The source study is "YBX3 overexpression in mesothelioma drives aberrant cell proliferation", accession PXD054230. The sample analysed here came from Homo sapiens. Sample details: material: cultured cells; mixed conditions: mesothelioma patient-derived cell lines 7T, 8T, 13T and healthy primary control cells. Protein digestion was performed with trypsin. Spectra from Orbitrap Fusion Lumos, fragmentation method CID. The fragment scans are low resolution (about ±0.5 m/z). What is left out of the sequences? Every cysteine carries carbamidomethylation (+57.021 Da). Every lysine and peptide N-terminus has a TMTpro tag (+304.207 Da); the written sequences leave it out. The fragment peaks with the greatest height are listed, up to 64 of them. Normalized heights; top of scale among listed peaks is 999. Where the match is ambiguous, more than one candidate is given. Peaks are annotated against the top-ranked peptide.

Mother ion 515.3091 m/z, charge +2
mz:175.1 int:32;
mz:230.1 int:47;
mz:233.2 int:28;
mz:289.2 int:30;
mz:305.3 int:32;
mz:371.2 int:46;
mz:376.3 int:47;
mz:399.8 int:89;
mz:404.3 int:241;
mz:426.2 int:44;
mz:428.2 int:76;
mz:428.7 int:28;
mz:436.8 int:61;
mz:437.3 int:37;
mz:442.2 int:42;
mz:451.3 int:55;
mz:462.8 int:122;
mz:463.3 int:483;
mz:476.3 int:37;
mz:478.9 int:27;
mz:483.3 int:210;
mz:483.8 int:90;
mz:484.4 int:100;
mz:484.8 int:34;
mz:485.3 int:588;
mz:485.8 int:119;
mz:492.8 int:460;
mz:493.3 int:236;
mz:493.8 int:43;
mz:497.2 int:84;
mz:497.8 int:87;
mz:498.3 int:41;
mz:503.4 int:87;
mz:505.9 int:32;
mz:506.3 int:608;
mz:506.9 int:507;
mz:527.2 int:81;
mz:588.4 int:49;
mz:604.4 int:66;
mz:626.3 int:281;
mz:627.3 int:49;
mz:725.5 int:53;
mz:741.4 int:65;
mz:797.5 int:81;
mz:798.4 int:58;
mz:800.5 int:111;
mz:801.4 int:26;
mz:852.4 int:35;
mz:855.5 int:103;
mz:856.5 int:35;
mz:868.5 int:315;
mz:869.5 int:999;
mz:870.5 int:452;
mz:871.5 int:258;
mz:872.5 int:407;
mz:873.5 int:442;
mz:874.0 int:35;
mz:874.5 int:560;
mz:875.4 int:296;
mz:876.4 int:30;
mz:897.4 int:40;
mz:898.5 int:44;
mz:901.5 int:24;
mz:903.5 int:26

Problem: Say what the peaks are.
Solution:
175.1 → y1
289.2 → y3
376.3 → a1
399.8 → b5^2
404.3 → b1
426.2 → y4
485.3 → b2-H2O
503.4 → b2
506.3 → precursor-H2O^2
527.2 → y5
604.4 → b3
626.3 → y6
627.3 → y6 iso1
741.4 → b4
855.5 → b6
856.5 → b6 iso1

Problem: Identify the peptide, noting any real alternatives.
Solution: VVTHGGR
Confidence: very strong

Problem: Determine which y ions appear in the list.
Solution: y1, y3, y4, y5 and y6.

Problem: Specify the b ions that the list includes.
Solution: b1, b2, b3, b4, b5 and b6.